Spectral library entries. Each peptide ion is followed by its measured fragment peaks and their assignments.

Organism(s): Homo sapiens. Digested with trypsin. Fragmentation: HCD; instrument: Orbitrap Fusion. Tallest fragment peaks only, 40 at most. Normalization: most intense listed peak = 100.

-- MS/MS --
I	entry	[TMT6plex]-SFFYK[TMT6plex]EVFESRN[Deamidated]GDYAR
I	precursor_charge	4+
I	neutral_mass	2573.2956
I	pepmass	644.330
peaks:
#1 [807.401]=100
#2 [722.703]=64 [b14 3+]
#3 [470.218]=51 [y8 2+]
#4 [818.445]=44 [b9 2+]
#5 [409.219]=38 [y3]
#6 [741.378]=32
#7 [641.342]=31
#8 [175.119]=27 [y1]
#9 [230.170]=25 [cleaved tag]
#10 [630.856]=24 [b6 2+]
#11 [806.398]=23
#12 [376.275]=22
#13 [173.458]=21
#14 [797.920]=20
#15 [665.353]=17 [b12 3+]
#16 [581.268]=17 [y5]
#17 [680.388]=16 [b7 2+]
#18 [248.181]=16
#19 [1006.492]=15
#20 [753.922]=14 [b8 2+]
#21 [136.076]=14 [Imm-Y]
#22 [867.474]=14
#23 [120.081]=14 [Imm-F]
#24 [696.293]=13 [y6]
#25 [633.016]=13
#26 [777.058]=13 [b15 3+]
#27 [566.334]=13 [b5 2+]
#28 [800.736]=11 [b16 3+]
#29 [639.829]=11 [precursor-H2O 4+]
#30 [847.453]=11
#31 [630.349]=10
#32 [782.385]=10
#33 [712.868]=10
#34 [535.302]=10
#35 [887.954]=9
#36 [611.342]=9 [b3]
#37 [888.944]=9
#38 [657.808]=9 [y11 2+]
#39 [783.923]=8
#40 [624.030]=8
Match probability: 0.99

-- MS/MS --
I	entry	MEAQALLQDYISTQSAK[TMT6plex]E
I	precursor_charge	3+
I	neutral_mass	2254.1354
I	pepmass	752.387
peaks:
#1 [663.388]=100 [y4]
#2 [979.528]=58 [y7]
#3 [576.356]=46 [y3]
#4 [136.076]=45 [Imm-Y]
#5 [505.319]=43 [y2]
#6 [791.448]=30 [y5]
#7 [644.308]=27 [b6]
#8 [892.496]=23 [y6]
#9 [261.090]=23 [b2]
#10 [230.170]=22 [cleaved tag]
#11 [943.506]=17
#12 [1000.478]=17 [b9]
#13 [774.422]=17 [y5-NH3]
#14 [531.224]=15 [b5]
#15 [757.392]=14 [b7]
#16 [357.177]=13 [int(LQD)]
#17 [244.093]=13 [int(QD)]
#18 [332.127]=12 [b3]
#19 [233.095]=11 [a2]
#20 [516.335]=11 [int(SAK[TMT6plex])]
#21 [376.276]=10
#22 [407.156]=9 [int(QDY)]
#23 [520.241]=9 [int(LQDY)]
#24 [1092.613]=9 [y8]
#25 [200.103]=8 [int(AQ)]
#26 [271.140]=8 [int(AQA)]
#27 [460.187]=8 [b4]
#28 [961.516]=8 [y7-H2O]
#29 [101.071]=8 [Imm-Q]
#30 [715.385]=8
#31 [230.114]=8 [int(TQ)]
#32 [242.150]=8 [int(LQ)]
#33 [645.381]=7 [y4-H2O]
#34 [251.102]=7 [int(DY-CO)]
#35 [173.457]=7
#36 [513.267]=7
#37 [832.477]=6
#38 [299.135]=6
#39 [693.397]=6
#40 [279.098]=6 [int(DY)]
Match probability: 0.99

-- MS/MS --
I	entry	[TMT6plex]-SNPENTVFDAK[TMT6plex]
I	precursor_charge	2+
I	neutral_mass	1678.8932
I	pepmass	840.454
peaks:
#1 [447.313]=100 [y2]
#2 [230.170]=72 [cleaved tag]
#3 [1233.594]=60 [b9]
#4 [431.245]=53 [b2]
#5 [831.945]=53 [precursor-NH3 2+]
#6 [1249.664]=48 [y9]
#7 [1524.772]=45
#8 [1522.764]=41
#9 [709.409]=35 [y4]
#10 [173.458]=34
#11 [831.446]=34 [precursor-H2O 2+]
#12 [376.276]=30 [y1]
#13 [317.202]=26 [b1]
#14 [872.432]=22 [b6]
#15 [971.499]=21 [b7]
#16 [1023.568]=21 [y7]
#17 [562.339]=19 [y3]
#18 [657.340]=17 [b4]
#19 [808.478]=16 [y5]
#20 [1521.749]=16
#21 [909.527]=15 [y6]
#22 [403.250]=14 [a2]
#23 [771.385]=13 [b5]
#24 [1450.740]=13
#25 [1118.563]=13 [b8]
#26 [248.180]=10
#27 [138.055]=9
#28 [1505.744]=8
#29 [1504.758]=8
#30 [1363.706]=8 [y10]
#31 [1216.569]=8 [b9-NH3]
#32 [1507.761]=7
#33 [289.207]=7 [a1]
#34 [818.442]=7
#35 [1304.618]=7
#36 [629.346]=7 [a4]
#37 [943.502]=7 [a7]
#38 [173.149]=6
#39 [176.159]=6
#40 [1149.472]=6
Match probability: 0.99